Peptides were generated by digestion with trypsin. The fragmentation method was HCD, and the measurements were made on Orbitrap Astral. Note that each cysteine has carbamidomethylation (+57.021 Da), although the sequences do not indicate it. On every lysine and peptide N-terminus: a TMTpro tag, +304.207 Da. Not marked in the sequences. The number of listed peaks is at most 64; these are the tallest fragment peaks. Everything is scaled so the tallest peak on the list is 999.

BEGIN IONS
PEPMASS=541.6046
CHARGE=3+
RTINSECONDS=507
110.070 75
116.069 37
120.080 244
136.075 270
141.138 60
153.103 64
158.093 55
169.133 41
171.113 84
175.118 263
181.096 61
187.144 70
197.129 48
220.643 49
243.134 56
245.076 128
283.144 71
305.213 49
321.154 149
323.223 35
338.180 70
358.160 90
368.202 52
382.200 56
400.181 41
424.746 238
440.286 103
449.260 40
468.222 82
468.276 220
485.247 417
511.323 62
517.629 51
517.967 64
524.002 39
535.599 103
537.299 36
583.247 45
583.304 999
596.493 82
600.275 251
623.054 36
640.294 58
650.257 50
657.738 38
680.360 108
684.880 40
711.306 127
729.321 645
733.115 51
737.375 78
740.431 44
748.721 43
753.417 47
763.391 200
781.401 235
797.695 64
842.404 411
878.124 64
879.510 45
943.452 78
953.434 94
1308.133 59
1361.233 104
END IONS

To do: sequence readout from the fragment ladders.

The precursor ion (m/z 541.6046, charge 3+) has a neutral mass of 1621.792 Da.

Reading from the C-terminal end, the y series starts at water plus a proton (19.018):
y1 175.118: +156.100 = R
y2 338.180: +163.062 = Y
y3 485.247: +147.067 = F
y4 600.275: +115.028 = D
y5 729.321: +129.046 = E
y6 842.404: +113.083 = L/I
y7 943.452: +101.048 = T
Difference between MH+ and the last y ion: 679.35 = a gap that this step does not resolve

Reading from the N-terminal end, the b series starts at a proton (1.007):
b1 468.276: +467.269 = Y with the terminal +304.21
b2 583.304: +115.028 = D
b3 680.360: +97.056 = P
b4 781.401: +101.041 = T

Assigned peptide YDPTIEDFYR, theoretical mass 1621.795 Da. The mass differences alone cannot distinguish L from I.

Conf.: very high, 99%
Identified fragments: 120.08 (imm F); 136.08 (imm Y); 158.09 (y1-NH3); 175.12 (y1); 243.13 (y3^2+); 245.08 (int(ED)); 305.21 (cleaved tag); 321.15 (y2-NH3); 338.18 (y2); 358.16 (int(IED)); 440.29 (a1); 468.22 (y3-NH3); 468.28 (b1); 485.25 (y3); 535.60 (precursor-H2O^3+); 583.25 (y4-NH3); 583.30 (b2); 600.28 (y4); 680.36 (b3); 711.31 (y5-H2O); 729.32 (y5); 763.39 (b4-H2O); 781.40 (b4); 842.40 (y6); 943.45 (y7)